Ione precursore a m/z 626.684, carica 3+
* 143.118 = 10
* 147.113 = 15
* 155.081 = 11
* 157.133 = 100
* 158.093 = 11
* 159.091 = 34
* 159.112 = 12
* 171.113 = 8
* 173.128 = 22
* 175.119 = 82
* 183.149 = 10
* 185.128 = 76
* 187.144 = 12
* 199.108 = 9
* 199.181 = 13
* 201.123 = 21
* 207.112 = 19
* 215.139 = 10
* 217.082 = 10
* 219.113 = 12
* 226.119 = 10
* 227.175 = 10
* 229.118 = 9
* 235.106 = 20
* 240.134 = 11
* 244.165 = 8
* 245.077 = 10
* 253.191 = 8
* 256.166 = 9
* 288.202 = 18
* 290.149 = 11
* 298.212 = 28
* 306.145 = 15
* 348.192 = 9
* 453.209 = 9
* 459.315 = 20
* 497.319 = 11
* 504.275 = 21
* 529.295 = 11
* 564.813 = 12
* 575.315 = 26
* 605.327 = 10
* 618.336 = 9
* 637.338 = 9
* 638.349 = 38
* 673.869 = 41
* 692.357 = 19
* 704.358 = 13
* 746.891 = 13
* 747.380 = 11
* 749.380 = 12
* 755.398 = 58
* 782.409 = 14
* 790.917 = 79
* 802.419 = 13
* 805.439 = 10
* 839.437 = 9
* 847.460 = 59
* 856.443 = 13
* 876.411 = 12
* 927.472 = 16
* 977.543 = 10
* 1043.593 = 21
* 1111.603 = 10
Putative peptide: ALLAYAFALAGNQDKRR
Conf.: very strong, 99%
Other possibilities: none close
Modifications: none
Monoisotopic mass: 1877.0272 Da
Bond coverage: 9 of 16
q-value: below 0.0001
Protein: Alpha-2-macroglobulin (A2M, F6RI47)
Protein positions: 1151-1167
Measured neutral mass: 1877.030 Da
Fragment assignments:
  157.133 a2
  158.093 y1-NH3
  175.119 y1
  185.128 b2
  199.181 int LL-CO
  207.112 int AY-CO
  219.113 int AF
  227.175 int LL
  235.106 int AY
  256.166 int ALA
  290.149 int AFA
  298.212 b3
  306.145 int AYA
  348.192 int LAY
  453.209 int AYAF
  459.315 y3
  529.295 y9 2+
  564.813 y10 2+
  638.349 y11 2+
  673.869 y12 2+
  746.891 y13-NH3 2+
  755.398 y13 2+
  782.409 y14-NH3 2+
  790.917 y14 2+
  847.460 y15 2+
  856.443 y7-NH3
  927.472 y8-NH3
  1111.603 y10-NH3

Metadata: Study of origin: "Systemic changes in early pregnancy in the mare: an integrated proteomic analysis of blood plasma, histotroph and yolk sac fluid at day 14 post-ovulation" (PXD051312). The origin of the sample is Equus caballus. Protein digestion was performed with trypsin. Dissociation method: HCD.